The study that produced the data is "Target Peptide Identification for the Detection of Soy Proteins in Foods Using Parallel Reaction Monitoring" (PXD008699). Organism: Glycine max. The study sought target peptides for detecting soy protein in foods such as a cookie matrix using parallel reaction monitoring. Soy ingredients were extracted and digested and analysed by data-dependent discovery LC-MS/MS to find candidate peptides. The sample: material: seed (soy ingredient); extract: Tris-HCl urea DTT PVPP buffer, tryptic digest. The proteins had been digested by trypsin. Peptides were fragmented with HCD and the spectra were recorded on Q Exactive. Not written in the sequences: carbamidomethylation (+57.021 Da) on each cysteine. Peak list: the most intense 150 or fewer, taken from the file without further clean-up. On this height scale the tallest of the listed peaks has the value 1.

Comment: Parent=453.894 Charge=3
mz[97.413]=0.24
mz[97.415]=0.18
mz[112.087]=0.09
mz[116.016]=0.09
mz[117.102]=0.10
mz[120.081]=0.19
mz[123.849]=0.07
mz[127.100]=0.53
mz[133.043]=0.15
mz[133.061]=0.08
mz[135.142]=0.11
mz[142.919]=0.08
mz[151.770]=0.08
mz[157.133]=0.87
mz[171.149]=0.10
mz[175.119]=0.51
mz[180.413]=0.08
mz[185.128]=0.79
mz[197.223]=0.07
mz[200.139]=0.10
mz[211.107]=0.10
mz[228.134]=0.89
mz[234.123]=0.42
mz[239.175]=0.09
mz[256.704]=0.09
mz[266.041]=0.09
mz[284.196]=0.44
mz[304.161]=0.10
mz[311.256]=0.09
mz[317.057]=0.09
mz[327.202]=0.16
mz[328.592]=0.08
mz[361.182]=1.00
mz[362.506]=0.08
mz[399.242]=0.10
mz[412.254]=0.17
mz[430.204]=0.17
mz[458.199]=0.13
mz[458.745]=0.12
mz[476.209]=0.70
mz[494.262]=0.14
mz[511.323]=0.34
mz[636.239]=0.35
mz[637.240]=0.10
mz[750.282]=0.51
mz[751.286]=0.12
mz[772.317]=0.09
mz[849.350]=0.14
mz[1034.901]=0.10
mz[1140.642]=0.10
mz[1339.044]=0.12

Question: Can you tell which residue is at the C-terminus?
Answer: R, that is, arginine.

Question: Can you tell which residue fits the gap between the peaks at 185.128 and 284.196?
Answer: The spacing of 99.068 matches valine (V), whose residue mass is 99.068.

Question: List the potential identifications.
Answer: ALVQVVNCN[Deamidated]GER (confidence 0.99)

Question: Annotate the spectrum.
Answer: {"361.182": "y3", "228.134": "int. VQ", "157.133": "a2", "185.128": "b2", "476.209": "y4", "750.282": "y6", "175.119": "y1", "284.196": "b3", "636.239": "y5", "511.323": "b5", "412.254": "b4", "327.202": "int. VQV", "133.043": "imm. C(cam)", "849.350": "y7", "458.199": "y4-H2O", "751.286": "y6 13C", "637.240": "y5 13C", "304.161": "y2", "200.139": "int. VQ-CO", "112.087": "imm. R-NH3"}

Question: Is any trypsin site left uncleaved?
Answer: None were missed.